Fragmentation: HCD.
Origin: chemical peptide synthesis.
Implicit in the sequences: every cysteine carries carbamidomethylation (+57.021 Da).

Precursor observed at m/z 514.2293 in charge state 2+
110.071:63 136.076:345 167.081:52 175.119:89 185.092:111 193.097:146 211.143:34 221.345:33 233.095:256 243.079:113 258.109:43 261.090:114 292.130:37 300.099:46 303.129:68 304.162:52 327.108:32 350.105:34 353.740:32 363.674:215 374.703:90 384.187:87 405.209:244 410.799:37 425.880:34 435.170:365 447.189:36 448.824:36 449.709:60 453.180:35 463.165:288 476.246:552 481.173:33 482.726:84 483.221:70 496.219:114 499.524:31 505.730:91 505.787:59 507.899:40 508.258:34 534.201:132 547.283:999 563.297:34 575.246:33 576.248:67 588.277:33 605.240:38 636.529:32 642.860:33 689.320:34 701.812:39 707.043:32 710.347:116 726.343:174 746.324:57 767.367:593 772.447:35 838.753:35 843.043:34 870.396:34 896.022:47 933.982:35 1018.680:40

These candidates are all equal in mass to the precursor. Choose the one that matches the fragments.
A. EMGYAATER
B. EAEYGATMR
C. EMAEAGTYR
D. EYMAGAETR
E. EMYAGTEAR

EMGYAATER, labeled A. b and y ions matched: 11 for A, 2 for B, 5 for C, 4 for D and 6 for E.

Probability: 0.99
Ion assignments: y5 (547.283), y7 (767.367), y4 (476.246), imm(Y) (136.076), b4-H2O (463.165), a2 (233.095), y3 (405.209), b5-H2O (534.201), y6 (710.347), b2 (261.090), b2-H2O (243.079), y1 (175.119), y7++ (384.187), y8++ (449.709), y2 (304.162), b3-H2O (300.099), b6-H2O (605.240), GYA internal (292.130), a4 (453.180), b4 (481.173)